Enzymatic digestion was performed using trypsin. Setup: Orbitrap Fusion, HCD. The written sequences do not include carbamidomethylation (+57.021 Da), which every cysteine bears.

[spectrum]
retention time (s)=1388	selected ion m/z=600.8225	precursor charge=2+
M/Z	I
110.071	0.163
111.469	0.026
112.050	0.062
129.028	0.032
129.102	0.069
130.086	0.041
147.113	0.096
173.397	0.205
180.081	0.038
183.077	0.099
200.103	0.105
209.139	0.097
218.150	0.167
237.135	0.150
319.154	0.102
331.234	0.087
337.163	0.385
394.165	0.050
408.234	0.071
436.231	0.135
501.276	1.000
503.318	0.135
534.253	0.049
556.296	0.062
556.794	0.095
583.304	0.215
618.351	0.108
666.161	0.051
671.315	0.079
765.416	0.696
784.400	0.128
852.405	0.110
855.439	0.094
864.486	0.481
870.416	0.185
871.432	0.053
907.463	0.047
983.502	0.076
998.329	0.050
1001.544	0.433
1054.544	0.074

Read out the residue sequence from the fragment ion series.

The precursor is at m/z 600.8225, its charge is 2+, and its neutral mass is 1199.630 Da.

From a start of water plus a proton (19.018), the y ions read from the C-terminal end:
y1 147.113: +128.095 = K
y2 218.150: +71.037 = A
y3 331.234: +113.084 = L/I
y5 503.318: +172.084 = perhaps A + T (order unknown)
y6 618.351: +115.033 = D
y7 765.416: +147.065 = F
y8 864.486: +99.070 = V
y9 1001.544: +137.058 = H
Intact peptide (MH+) less the final y ion: 199.09 = perhaps A + Q (order unknown)

We read the b series from the N-terminus, starting from a proton (1.007):
b2 200.103: +199.096 = perhaps A + Q (order unknown)
b3 337.163: +137.060 = H
b4 436.231: +99.068 = V
b5 583.304: +147.073 = F
b(n) 870.416: +287.112 = perhaps T + W (order unknown)
b(n) 983.502: +113.086 = L/I
b(n) 1054.544: +71.042 = A
Between the last b ion and the whole peptide (MH+ - H2O): 128.08 = K

That gives [gap 199.096]HVFD[gap 172.084]LAK; these steps do not settle the rest. Mass does not tell L from I, so L stands for either.

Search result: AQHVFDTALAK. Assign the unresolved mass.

- AQ: calculated 199.096, observed 199.096
- TA: calculated 172.085, observed 172.084
Total: 1199.630 Da calculated, 1199.630 Da from the precursor.

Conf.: 0.99
Labelled peaks: {"110.071": "Imm-H", "129.102": "y1-H2O", "130.086": "y1-NH3", "147.113": "y1", "183.077": "b2-NH3", "200.103": "b2", "209.139": "internal HV-CO", "218.150": "y2", "237.135": "internal HV", "319.154": "b3-H2O", "331.234": "y3", "337.163": "b3", "408.234": "a4", "436.231": "b4", "501.276": "y9²⁺", "503.318": "y5", "556.296": "y10-H2O²⁺", "556.794": "y10-NH3²⁺", "583.304": "b5", "618.351": "y6", "765.416": "y7", "852.405": "b8-H2O", "864.486": "y8", "870.416": "b8", "983.502": "b9", "1001.544": "y9", "1054.544": "b10"}